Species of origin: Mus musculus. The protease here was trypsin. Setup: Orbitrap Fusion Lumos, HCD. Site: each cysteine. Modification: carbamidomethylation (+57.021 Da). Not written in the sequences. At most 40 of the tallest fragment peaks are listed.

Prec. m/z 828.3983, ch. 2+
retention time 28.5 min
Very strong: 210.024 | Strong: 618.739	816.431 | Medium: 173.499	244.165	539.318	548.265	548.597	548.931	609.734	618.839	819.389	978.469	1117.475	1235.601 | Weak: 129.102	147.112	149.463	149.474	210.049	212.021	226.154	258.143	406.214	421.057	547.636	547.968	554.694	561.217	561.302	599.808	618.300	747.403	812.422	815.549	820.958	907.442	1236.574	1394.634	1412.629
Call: EAAADTSGREEPPTPK
Confidence: fairly confident
Not ruled out: none in contention
Mods: none
Elemental formula: C68H110N20O28
Monoisotopic mass: 1654.7798 Da
Explained intensity: 22%
Bond coverage: 4 of 15
Source protein: Formin-like protein 1 (Fmnl1, Q9JL26)
Position in protein: 1005-1020
Taxon: Mus musculus
Precursor neutral mass: 1654.782 Da
Residues the ladder does not order: E1-D5, T6-E11, P12-T14
Identified fragments: {"129.10": "y1-H2O", "147.11": "y1", "226.15": "y2-H2O", "244.17": "y2", "539.32": "y5", "599.81": "y11 2+", "819.39": "parent-H2O 2+", "1117.48": "b11", "1412.63": "b14"}